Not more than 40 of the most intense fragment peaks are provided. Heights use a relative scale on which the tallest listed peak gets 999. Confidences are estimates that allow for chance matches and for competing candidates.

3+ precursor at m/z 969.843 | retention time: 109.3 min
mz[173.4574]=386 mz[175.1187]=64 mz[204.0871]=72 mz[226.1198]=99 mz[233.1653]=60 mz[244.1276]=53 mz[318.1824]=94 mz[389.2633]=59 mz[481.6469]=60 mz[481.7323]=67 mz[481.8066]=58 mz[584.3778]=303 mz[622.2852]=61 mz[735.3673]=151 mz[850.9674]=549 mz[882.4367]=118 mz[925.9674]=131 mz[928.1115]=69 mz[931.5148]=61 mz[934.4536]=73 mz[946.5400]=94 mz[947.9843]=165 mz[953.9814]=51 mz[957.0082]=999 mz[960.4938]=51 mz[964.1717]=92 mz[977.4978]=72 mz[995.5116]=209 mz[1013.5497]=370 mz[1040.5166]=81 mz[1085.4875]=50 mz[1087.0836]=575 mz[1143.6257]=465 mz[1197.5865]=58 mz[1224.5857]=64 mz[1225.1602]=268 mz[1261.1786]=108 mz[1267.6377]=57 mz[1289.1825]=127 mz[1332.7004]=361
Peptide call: DKSGAYLFLPDGQGQPYVSLRPPFVR [high, 90%]
Modified residues: none
Explained intensity: 67%
Protein's organism: Mus musculus
Neutral mass: 2906.507 Da
Peak labels: 175.1187 = y1, 850.9674 = y15²⁺, 957.0082 = y17²⁺, 1013.5497 = y18²⁺, 1087.0836 = y19²⁺, 1143.6257 = y20²⁺, 1225.1602 = y21²⁺, 1289.1825 = y23²⁺, 1332.7004 = y24²⁺, 931.5148 = y25³⁺, 244.1276 = b2, 622.2852 = b6, 735.3673 = b7, 882.4367 = b8, 995.5116 = b9, 226.1198 = b2-H2O, 964.1717 = parent-NH3³⁺

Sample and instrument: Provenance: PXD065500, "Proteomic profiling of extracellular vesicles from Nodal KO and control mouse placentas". The sample was prepared from Mus musculus. Experimental condition: material: placental extracellular vesicles; time: embryonic day 10.5; extract: size exclusion chromatography EVs, gel band. enzyme=trypsin. Instrument used: Orbitrap Fusion.